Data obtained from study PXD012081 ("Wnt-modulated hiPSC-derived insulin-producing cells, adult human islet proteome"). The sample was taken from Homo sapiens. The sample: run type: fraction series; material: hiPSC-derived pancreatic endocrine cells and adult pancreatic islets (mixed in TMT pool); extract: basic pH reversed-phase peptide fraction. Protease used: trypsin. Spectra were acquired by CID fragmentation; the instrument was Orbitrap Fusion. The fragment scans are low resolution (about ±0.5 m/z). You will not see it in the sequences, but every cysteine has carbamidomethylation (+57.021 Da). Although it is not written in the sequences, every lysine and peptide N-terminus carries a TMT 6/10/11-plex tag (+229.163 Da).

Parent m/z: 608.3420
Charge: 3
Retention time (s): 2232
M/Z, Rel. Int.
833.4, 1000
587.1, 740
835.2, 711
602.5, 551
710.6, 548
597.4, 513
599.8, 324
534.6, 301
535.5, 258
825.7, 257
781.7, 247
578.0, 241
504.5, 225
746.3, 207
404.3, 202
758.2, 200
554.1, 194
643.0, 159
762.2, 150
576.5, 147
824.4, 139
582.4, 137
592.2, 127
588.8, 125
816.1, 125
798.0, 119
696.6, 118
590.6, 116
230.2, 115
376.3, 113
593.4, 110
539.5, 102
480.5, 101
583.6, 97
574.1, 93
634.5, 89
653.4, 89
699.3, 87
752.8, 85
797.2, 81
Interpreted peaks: y4 = 404.3; y12++ = 762.2; b5++ = 480.5; b6++ +F = 554.1; b7++ +S = 597.4; b9++ +PE = 710.6; b10++ +A = 746.3; b11++ +A = 781.7; b12-H2O++ = 816.1
Best candidate: AVSDKFSPEAASR
ID confidence: 0.95
Also possible: nothing close
Modified residues: only the fixed ones
Chemical formula: C74[13C]8H133N19[15N]2O25
Monoisotopic mass: 1821.9991 Da
Error: +2.8 ppm
Backbone bonds with an ion: 7 of 12
Organism: Homo sapiens
Observed mass: 1822.004 Da